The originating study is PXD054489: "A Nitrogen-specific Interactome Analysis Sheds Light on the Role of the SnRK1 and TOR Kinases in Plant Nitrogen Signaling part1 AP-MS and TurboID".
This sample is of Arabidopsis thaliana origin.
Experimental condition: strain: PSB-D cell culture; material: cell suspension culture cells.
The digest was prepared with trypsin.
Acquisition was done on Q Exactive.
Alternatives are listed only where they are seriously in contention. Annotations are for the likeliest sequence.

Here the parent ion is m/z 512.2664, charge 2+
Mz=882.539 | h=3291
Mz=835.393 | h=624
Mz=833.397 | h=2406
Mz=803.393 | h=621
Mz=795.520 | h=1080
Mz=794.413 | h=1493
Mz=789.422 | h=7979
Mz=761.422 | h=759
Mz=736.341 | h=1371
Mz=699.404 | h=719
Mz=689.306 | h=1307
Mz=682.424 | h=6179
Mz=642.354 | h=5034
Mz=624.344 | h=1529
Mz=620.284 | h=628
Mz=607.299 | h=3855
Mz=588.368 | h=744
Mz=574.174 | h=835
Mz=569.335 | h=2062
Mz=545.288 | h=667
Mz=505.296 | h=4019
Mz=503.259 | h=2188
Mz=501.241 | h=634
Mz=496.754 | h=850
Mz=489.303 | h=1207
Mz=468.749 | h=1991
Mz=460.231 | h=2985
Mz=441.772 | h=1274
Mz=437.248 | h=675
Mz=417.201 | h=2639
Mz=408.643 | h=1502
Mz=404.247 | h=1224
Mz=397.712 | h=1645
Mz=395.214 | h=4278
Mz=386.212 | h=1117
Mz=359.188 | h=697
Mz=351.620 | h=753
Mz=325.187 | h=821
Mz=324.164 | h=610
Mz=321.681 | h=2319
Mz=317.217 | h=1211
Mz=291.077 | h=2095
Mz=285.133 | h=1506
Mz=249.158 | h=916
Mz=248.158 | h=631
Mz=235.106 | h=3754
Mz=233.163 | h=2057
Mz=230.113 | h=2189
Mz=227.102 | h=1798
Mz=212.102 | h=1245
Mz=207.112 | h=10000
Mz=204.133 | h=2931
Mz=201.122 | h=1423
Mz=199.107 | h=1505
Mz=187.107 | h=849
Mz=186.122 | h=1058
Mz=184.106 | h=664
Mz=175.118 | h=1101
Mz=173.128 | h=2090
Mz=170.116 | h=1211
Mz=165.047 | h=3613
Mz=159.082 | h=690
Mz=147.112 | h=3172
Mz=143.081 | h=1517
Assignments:
147.112  y1 +K
204.133  y2 +G
317.217  y3 +L
404.247  y4 +S
505.296  y5 +T
642.354  y6 +H
321.681  y6++
789.422  y7 +F
395.214  y7++
468.749  y8++ +F
235.106  b2 +SF
620.284  b5 +FHT
186.122  y2-H2O
187.107  y2-NH3
624.344  y6-H2O
386.212  y7-H2O++
460.231  y8-NH3++
689.306  b6-H2O
207.112  a2
503.259  parent-H2O++
173.128  int SL-CO
201.122  int SL
285.133  int FH
359.188  int TSLG
Best hit: SFFHTSLGK
Confidence: very strong, 99%
Next best: none close
Modified residues: none
Formula: C48H70N12O13
Calculated mass: 1022.5185 Da
Error: -0.3 ppm
Intensity explained: 52%
Bond coverage: 8 of 8
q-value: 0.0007
Order not fixed by the main ion series: none